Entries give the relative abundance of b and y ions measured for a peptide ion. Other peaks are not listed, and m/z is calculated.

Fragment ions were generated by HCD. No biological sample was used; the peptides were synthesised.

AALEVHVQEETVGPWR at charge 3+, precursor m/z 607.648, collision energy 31
143.081 <50%> b2
175.119 <100%> y1
229.629 <12%> y3++
256.166 <14%> b3
258.140 <20%> y4++
307.674 <3%> y5++
361.198 <45%> y2
385.208 <14%> b4
458.251 <36%> y3
489.256 <7%> b9++
515.273 <66%> y4
600.804 <13%> y10++
604.301 <3%> b11++
614.341 <38%> y5
669.333 <49%> y11++
682.346 <5%> b13++
718.868 <4%> y12++
783.389 <22%> y13++
839.931 <29%> y14++
848.462 <1%> b8
977.505 <4%> b9
1101.532 <25%> y9
1106.548 <16%> b10
1207.595 <8%> b11
1337.660 <1%> y11

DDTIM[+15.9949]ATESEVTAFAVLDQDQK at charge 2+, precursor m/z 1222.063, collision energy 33
147.113 <17%> y1
231.061 <27%> b2
275.171 <34%> y2
332.109 <63%> b3
390.198 <48%> y3
445.193 <33%> b4
518.257 <48%> y4
592.228 <47%> b5
633.284 <63%> y5
663.265 <19%> b6
746.368 <100%> y6
764.313 <24%> b7
845.436 <50%> y7
916.473 <51%> y8
1063.542 <30%> y9
1235.627 <50%> y11
1334.695 <19%> y12
1550.770 <20%> y14
1679.812 <17%> y15

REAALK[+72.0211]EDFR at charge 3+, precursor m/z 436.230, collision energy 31
161.597 <1%> y2++
175.119 <25%> y1
219.111 <1%> y3++
286.151 <3%> b2
322.187 <100%> y2
357.188 <16%> b3
383.690 <9%> y5++
428.225 <67%> b4
437.214 <47%> y3
440.232 <3%> y6++
541.309 <35%> b5
566.257 <60%> y4
741.425 <9%> b6
766.373 <33%> y5
870.468 <1%> b7
879.457 <3%> y6

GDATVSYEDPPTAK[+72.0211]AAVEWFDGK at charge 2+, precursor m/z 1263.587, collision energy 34
173.056 <10%> b2
204.134 <52%> y2
244.093 <36%> b3
319.161 <54%> y3
345.140 <24%> b4
466.230 <33%> y4
531.241 <11%> b6
652.309 <49%> y5
781.352 <48%> y6
794.904 <35%> y14++
880.420 <32%> y7
951.457 <33%> y8
1022.494 <35%> y9
1222.610 <25%> y10
1588.801 <100%> y14

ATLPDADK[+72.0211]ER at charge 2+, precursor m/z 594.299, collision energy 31
173.092 <14%> b2
175.119 <13%> y1
286.176 <2%> b3
304.162 <2%> y2
345.674 <1%> y5++
451.714 <100%> y7++
498.256 <1%> b5
504.278 <12%> y3
508.256 <9%> y8++
569.293 <1%> b6
619.305 <9%> y4
684.320 <1%> b7
690.342 <26%> y5
805.369 <25%> y6
902.421 <95%> y7
1013.479 <1%> b9
1015.505 <6%> y8

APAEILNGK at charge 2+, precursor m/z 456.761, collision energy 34
147.113 <28%> y1
169.097 <73%> b2
204.134 <73%> y2
216.134 <1%> y4++
240.134 <9%> b3
318.177 <50%> y3
369.177 <7%> b4
421.243 <71%> y8++
431.261 <40%> y4
544.345 <34%> y5
673.388 <55%> y6
744.425 <100%> y7
841.478 <11%> y8

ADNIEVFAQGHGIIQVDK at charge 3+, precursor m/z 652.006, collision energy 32
147.113 <100%> y1
187.071 <47%> b2
262.140 <64%> y2
301.114 <98%> b3
361.208 <21%> y3
414.198 <14%> b4
455.261 <5%> y8++
483.772 <12%> y9++
489.267 <28%> y4
543.241 <2%> b5
547.801 <19%> y10++
583.320 <42%> y11++
602.351 <46%> y5
620.291 <1%> b12++
656.854 <56%> y12++
706.388 <73%> y13++
715.435 <5%> y6
733.375 <9%> b14++
770.910 <27%> y14++
772.456 <25%> y7
797.405 <1%> b15++
827.452 <22%> y15++
884.473 <14%> y16++
909.515 <10%> y8
966.537 <34%> y9
988.473 <2%> b9
1045.495 <1%> b10
1094.595 <9%> y10
1165.632 <11%> y11
1182.554 <3%> b11
1312.701 <10%> y12
1411.769 <1%> y13

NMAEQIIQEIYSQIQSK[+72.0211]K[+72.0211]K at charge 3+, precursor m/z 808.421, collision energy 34
147.113 <21%> y1
246.091 <55%> b2
317.128 <37%> b3
347.229 <64%> y2
438.263 <6%> y6++
446.170 <23%> b4
547.345 <37%> y3
574.229 <40%> b5
634.377 <100%> y4
687.313 <69%> b6
762.436 <80%> y5
800.397 <30%> b7
875.520 <75%> y6
928.456 <13%> b8
1003.578 <23%> y7
1057.498 <49%> b9
1090.610 <82%> y8
1170.582 <16%> b10
1253.674 <80%> y9
1366.758 <16%> y10
1495.800 <13%> y11
1623.859 <7%> y12
1736.943 <4%> y13

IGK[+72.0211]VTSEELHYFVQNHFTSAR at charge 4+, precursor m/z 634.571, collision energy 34
171.113 <15%> b2
175.119 <31%> y1
246.156 <6%> y2
333.188 <10%> y3
359.685 <12%> y6++
371.229 <100%> b3
416.707 <5%> y7++
434.236 <43%> y4
470.297 <4%> b4
480.736 <5%> y8++
502.913 <9%> y12+++
530.270 <12%> y9++
540.607 <6%> y13+++
581.304 <68%> y5
603.804 <17%> y10++
626.636 <8%> y15+++
655.646 <18%> y16+++
685.336 <32%> y11++
689.329 <41%> y17+++
718.363 <27%> y6
722.352 <20%> y18+++
753.865 <53%> y12++
789.057 <4%> y19+++
810.408 <18%> y13++
832.406 <37%> y7
874.929 <9%> y14++
939.450 <15%> y15++
960.465 <41%> y8
982.966 <42%> y16++
1033.490 <67%> y17++
1059.533 <29%> y9
1083.024 <38%> y18++
1206.601 <61%> y10
1369.665 <43%> y11
1506.724 <16%> y12

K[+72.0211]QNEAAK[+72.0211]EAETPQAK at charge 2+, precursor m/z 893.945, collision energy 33
147.113 <6%> y1
218.150 <51%> y2
329.182 <48%> b2
346.208 <5%> y3
443.225 <16%> b3
443.261 <100%> y4
537.277 <1%> y9++
544.309 <30%> y5
572.267 <15%> b4
643.305 <6%> b5
673.352 <10%> y6
714.342 <5%> b6
721.344 <1%> b12++
744.389 <25%> y7
785.373 <3%> b13++
873.431 <27%> y8
914.458 <4%> b7
1043.500 <3%> b8
1073.547 <29%> y9
1114.537 <1%> b9
1144.584 <33%> y10
1215.622 <31%> y11
1344.664 <12%> y12
1441.681 <5%> b12
1458.707 <31%> y13
1569.739 <3%> b13
1586.766 <2%> y14

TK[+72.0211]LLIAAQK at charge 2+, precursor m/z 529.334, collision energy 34
147.113 <29%> y1
209.126 <3%> y4++
275.171 <17%> y2
302.171 <86%> b2
346.208 <31%> y3
415.255 <41%> b3
417.246 <57%> y4
478.811 <5%> y8++
528.339 <7%> b4
530.330 <29%> y5
643.414 <61%> y6
756.498 <100%> y7
956.614 <4%> y8